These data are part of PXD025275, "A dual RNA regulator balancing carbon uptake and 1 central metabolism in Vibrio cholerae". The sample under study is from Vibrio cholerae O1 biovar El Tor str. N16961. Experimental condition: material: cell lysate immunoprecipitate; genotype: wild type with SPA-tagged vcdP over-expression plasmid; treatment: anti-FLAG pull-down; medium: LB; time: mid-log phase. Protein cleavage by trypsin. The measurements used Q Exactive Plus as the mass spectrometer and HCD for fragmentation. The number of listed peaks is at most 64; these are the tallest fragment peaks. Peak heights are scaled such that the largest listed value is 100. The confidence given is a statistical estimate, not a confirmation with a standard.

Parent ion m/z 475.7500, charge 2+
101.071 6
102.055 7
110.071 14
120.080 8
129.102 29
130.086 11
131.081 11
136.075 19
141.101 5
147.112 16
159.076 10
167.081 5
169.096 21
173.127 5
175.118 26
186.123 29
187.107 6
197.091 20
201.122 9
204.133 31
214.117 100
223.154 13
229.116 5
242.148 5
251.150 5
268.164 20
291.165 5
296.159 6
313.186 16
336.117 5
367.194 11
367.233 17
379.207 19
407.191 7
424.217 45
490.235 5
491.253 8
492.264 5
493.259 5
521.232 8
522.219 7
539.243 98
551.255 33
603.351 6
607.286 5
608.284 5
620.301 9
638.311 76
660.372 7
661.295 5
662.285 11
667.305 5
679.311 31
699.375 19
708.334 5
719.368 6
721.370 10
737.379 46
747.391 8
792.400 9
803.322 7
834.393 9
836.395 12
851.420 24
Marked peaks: 147.112 [y(1)], 204.133 [y(2)], 367.194 [y(3)], 424.217 [y(4)], 539.243 [y(5)], 638.311 [y(6)], 737.379 [y(7)], 851.420 [y(8)], 214.117 [b(2)], 313.186 [b(3)], 129.102 [y(1)-H2O], 130.086 [y(1)-NH3], 187.107 [y(2)-NH3], 407.191 [y(4)-NH3], 522.219 [y(5)-NH3], 834.393 [y(8)-NH3], 197.091 [b(2)-NH3], 296.159 [b(3)-NH3], 186.123 [a(2)], 336.117 [int(N(deam)GY)], 136.075 [immonium Y]
Call: VNVVN(deam)GYGK - very high
Molecular formula: C42H67N11O14; Cleavages seen: 8 of 8; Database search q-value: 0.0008; Precursor neutral mass: 949.485 Da; Order taken from the database: none